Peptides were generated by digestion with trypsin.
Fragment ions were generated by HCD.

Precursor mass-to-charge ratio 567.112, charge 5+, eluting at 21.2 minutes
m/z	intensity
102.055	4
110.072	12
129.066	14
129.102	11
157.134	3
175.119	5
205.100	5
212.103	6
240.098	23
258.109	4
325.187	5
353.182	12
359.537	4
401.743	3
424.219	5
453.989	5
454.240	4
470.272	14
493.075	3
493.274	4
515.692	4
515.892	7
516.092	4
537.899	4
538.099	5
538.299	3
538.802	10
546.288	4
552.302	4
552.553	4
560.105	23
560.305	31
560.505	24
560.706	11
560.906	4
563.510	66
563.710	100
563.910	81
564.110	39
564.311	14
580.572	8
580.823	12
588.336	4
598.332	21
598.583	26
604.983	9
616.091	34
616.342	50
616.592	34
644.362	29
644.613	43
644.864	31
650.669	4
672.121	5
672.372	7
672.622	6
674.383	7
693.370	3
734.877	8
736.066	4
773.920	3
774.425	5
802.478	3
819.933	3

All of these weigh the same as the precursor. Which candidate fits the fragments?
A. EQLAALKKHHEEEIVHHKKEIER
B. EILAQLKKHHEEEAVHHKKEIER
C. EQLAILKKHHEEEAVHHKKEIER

A, which is EQLAALKKHHEEEIVHHKKEIER.

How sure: confident, 99%
Marked peaks:
| m/z | ion |
|---|---|
| 175.119 | y1 |
| 546.288 | y4 |
| 674.383 | y5 |
| 802.478 | y6 |
| 401.743 | y6²⁺ |
| 470.272 | y7²⁺ |
| 538.802 | y8²⁺ |
| 359.537 | y8³⁺ |
| 588.336 | y9²⁺ |
| 773.920 | y12²⁺ |
| 604.983 | y14³⁺ |
| 650.669 | y15³⁺ |
| 693.370 | y16³⁺ |
| 736.066 | y17³⁺ |
| 493.075 | y20⁵⁺ |
| 515.692 | y21⁵⁺ |
| 258.109 | b2 |
| 240.098 | b2-H2O |
| 353.182 | b3-H2O |
| 424.219 | b4-H2O |
| 819.933 | b14-H2O²⁺ |
| 102.055 | a1 |
| 563.510 | p-H2O⁵⁺ |
| 563.710 | p-NH3⁵⁺ |
| 110.072 | Imm-H |
| 493.274 | y20⁵⁺ iso1 |
| 515.892 | y21⁵⁺ iso1 |
| 516.092 | y21⁵⁺ iso2 |
| 563.910 | p-NH3⁵⁺ iso1 |
| 564.110 | p-NH3⁵⁺ iso2 |
| 564.311 | p-NH3⁵⁺ iso3 |
| 774.425 | y12²⁺ iso1 |